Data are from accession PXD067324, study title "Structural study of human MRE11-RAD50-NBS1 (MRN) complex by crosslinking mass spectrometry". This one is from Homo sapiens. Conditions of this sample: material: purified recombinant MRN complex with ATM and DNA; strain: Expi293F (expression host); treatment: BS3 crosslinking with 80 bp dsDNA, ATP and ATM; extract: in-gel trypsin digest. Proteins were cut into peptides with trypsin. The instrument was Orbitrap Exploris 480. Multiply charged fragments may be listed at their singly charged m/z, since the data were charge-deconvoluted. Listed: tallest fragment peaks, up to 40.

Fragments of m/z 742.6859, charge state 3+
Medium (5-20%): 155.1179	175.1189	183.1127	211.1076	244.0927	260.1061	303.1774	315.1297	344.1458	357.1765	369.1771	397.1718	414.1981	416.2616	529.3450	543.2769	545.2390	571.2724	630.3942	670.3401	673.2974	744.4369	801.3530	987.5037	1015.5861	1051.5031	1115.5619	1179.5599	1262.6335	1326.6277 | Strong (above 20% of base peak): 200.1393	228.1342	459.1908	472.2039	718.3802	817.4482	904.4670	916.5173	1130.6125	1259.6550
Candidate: QDAVMQQVFQM[+15.9949]C[+57.0215]NTLLQR
Probability correct: 0.99
Mods: oxidation on M11 and carbamidomethylation on C12; Elemental formula: C92H152N28O30S3; Monoisotopic mass: 2225.0391 Da; Matched intensity: 28%; Cleavages seen: 16 of 17; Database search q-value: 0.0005; Protein match: Serine-protein kinase ATM (ATM, Q13315); Position in protein: 2724-2741; Taxon: Homo sapiens; Neutral mass: 2225.036 Da
What each peak is:
  904.4670 y7
  1051.5031 y8
  416.2616 y3
  175.1189 y1
  303.1774 y2
  315.1297 b3
  987.5037 y8-64
  1262.6335 y10-64
  744.4369 y6
  414.1981 b4
  1326.6277 y10
  1115.5619 y9-64
  397.1718 b4-17
  630.3942 y5
  801.3530 b7
  244.0927 b2
  1179.5599 y9
  529.3450 y4
  545.2390 b5
  673.2974 b6